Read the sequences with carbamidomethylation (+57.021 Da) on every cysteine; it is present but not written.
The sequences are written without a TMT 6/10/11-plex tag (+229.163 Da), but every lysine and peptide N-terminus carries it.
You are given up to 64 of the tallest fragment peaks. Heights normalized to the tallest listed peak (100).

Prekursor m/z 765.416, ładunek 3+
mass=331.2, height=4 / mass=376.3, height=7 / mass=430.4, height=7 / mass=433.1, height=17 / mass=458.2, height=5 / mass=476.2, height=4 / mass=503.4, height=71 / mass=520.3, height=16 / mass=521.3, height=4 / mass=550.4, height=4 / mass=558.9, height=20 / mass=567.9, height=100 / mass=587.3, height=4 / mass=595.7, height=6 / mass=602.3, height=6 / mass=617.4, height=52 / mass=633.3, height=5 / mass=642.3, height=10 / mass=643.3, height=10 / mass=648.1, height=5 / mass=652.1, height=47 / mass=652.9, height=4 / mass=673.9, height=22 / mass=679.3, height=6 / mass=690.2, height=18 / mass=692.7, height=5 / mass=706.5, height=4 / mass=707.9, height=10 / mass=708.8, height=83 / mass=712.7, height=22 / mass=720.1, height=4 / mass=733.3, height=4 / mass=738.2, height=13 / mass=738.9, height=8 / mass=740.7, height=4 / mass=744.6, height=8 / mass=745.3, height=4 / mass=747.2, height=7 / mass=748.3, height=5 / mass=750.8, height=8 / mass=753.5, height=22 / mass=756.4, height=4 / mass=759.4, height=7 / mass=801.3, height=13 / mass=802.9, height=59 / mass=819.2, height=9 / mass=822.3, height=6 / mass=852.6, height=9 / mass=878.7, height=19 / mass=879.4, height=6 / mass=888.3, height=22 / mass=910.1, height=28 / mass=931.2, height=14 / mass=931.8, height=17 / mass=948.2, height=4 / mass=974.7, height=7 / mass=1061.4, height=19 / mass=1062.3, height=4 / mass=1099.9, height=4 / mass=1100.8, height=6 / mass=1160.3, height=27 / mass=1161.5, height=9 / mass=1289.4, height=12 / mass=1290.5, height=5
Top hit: DLELTPTSGTLCGSLSGK (98%)
PTMs: only the fixed ones | Molecular formula: C92[13C]8H170N22[15N]2O34S | Share of listed intensity explained: 15% | Bonds covered: 10 of 17 | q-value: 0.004 | Protein's organism: Mus musculus
Peak identities:
376.3,y1
433.1,y2
458.2,b2
520.3,y3
521.3,y3 13C
587.3,b3
633.3,y4
648.1,y11^2
679.3,b11^2
720.1,y5
738.2,y13-18^2
747.2,y13^2
801.3,b5
822.3,b14-18^2
888.3,b15^2
931.8,b16^2

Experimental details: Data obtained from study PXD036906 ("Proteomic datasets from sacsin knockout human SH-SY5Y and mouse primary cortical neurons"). Sample source (organism): Mus musculus. Protease: trypsin. The technique used to fragment the peptides was CID. The fragment scans are low resolution (about ±0.5 m/z).